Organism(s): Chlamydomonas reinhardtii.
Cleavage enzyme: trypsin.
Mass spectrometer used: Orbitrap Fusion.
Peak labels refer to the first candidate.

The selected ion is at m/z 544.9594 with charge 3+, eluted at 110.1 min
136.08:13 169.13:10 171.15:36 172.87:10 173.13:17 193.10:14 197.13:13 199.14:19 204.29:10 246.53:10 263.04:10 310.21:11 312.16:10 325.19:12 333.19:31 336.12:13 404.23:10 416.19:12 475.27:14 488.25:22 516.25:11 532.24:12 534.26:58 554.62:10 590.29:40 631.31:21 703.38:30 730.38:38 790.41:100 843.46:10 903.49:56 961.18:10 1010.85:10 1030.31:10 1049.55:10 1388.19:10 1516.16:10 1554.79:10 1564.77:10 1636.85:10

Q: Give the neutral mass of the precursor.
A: 1631.856 Da. Working: subtract the proton mass 1.00728 from the m/z, then multiply by 3.

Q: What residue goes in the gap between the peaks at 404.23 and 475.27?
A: gap=71.04; residue=alanine (A); residue mass=71.04

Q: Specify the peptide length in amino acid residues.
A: Number of residues: 15.

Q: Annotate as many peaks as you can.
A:
333.19: y2 +WK
404.23: y3 +A
475.27: y4 +A
590.29: y5 +D
703.38: y6 +L
790.41: y7 +S
903.49: y8 +L
199.14: b2 +VV
534.26: b5 +GYD
631.31: b6 +P
730.38: b7 +V
843.46: b8 +L
516.25: b5-H2O
171.15: a2
169.13: internal-PV-CO
197.13: internal-PV
310.21: internal-PVL
312.16: internal-DPV
336.12: internal-GYD
136.08: Y immonium

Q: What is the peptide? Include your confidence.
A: VVGYDPVLSLDAAWK (confident)

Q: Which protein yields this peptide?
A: Phosphoglycerate dehydrogenase (CHLRE_07g344550v5, A0A2K3DKU5), residues 259 to 273; it is shared, with other genes numbering 1.